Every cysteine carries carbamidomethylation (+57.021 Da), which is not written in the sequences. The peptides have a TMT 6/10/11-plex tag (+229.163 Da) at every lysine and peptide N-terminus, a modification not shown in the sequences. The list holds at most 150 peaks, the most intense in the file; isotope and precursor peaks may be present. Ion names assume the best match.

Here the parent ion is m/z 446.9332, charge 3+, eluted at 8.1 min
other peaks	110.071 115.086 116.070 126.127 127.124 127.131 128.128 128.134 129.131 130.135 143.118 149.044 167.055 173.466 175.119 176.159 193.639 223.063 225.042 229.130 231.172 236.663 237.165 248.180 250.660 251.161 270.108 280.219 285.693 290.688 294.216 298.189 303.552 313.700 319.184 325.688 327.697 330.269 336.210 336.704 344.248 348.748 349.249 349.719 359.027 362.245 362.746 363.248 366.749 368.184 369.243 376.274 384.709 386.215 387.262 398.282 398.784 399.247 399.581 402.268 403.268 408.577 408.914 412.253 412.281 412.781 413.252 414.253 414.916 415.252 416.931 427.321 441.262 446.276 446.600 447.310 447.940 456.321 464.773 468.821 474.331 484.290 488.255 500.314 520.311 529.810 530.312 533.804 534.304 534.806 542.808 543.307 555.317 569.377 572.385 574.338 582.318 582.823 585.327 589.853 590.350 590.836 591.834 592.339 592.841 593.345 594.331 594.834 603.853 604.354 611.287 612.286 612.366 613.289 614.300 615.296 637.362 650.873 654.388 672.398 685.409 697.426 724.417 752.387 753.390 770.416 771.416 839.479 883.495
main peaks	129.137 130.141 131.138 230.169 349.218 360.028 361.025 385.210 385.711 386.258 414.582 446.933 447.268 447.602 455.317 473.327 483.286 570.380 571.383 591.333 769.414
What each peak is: {"116.070": "y1+", "473.327": "y2+", "570.380": "y3+", "285.693": "y3++", "685.409": "y4+", "839.479": "y6+", "193.639": "b1++", "500.314": "b2+", "250.660": "b2++", "654.388": "b4+", "327.697": "b4++", "769.414": "b5+", "385.210": "b5++", "612.366": "b7++", "455.317": "y2-H2O+", "724.417": "y5-H2O+", "483.286": "b2-NH3+", "637.362": "b4-NH3+", "319.184": "b4-NH3++", "752.387": "b5-NH3+", "603.853": "b7-NH3++", "441.262": "precursor-NH3+++", "446.933": "precursor+++", "270.108": "internal PGD", "230.169": "tag ion", "126.127": "reporter", "127.124": "reporter", "127.131": "reporter", "128.128": "reporter", "128.134": "reporter", "129.131": "reporter", "129.137": "reporter", "130.135": "reporter", "130.141": "reporter", "131.138": "reporter", "231.172": "tag ion iso1", "251.161": "b2++ iso1", "385.711": "b5++ iso1", "386.215": "b5++ iso2", "447.268": "precursor+++ iso1", "447.602": "precursor+++ iso2", "447.940": "precursor+++ iso3", "456.321": "y2-H2O+ iso1", "474.331": "y2+ iso1", "484.290": "b2-NH3+ iso1", "571.383": "y3+ iso1", "572.385": "y3+ iso2", "604.354": "b7-NH3++ iso1", "753.390": "b5-NH3+ iso1", "770.416": "b5+ iso1", "771.416": "b5+ iso2"}
Best match: RNPGDPKP - confident
Mods: only the fixed ones | Chemical formula: C53[13C]8H101N15[15N]2O16 | Mass error: -3.3 ppm | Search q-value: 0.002 | Protein: Putative membrane bound hemoprotein (CTHT_0041440, G0SA93) | Observed mass: 1337.778 Da | Termini: one end was not made by the enzyme | Order taken from the database: P3-G4

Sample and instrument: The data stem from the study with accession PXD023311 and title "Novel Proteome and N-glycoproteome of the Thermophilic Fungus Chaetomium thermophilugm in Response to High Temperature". Organism: Thermochaetoides thermophila. The protein sample was treated with trypsin for digestion. Fragmentation was carried out by HCD, with Q Exactive Plus as the instrument.